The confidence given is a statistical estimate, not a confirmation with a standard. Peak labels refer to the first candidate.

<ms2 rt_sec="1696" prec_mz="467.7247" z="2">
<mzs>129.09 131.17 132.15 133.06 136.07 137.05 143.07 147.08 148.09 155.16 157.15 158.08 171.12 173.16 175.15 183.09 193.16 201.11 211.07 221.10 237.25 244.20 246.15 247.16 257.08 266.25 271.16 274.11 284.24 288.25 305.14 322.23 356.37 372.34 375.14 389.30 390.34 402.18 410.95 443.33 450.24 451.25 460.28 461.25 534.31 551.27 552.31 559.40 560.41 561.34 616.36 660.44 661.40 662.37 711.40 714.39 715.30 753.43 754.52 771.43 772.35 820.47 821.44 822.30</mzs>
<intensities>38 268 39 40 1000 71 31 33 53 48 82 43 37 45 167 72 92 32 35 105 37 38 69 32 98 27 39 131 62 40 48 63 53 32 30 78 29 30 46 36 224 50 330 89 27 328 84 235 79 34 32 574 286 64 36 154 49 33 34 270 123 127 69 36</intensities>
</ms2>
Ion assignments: {"y(1)-H2O": 157.15, "y(1) or a(2)": 175.15, "y(2)-NH3": 257.08, "y(2)": 274.11, "y(3)": 389.30, "y(3) iso1": 390.34, "y(4)-NH3": 443.33, "y(4)": 460.28, "y(4) iso1": 461.25, "y(7)-H2O": 714.39}
Match: MANGTADVR, 99%
Elemental formula: C36H63N13O14S; Error: +1.1 ppm; Explained intensity: 18%; From protein: Cytoplasmic dynein 2 heavy chain 1 (DYNC2H1, Q8NCM8); Location: 1-9; Taxon: Homo sapiens; Order taken from the database: M1-T5, V8-R9

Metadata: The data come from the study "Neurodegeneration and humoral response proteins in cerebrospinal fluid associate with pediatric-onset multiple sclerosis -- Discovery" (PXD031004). The sample analysed here came from Homo sapiens. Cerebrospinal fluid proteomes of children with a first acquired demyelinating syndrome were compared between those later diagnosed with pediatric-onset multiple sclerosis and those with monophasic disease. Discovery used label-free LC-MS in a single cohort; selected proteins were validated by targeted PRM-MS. Recorded for this sample: material: cerebrospinal fluid; time: first demyelinating attack. The peptides come from proteins digested with trypsin. Spectra were acquired on Orbitrap Fusion. Fragments were measured at unit resolution, so match them within 0.5 m/z.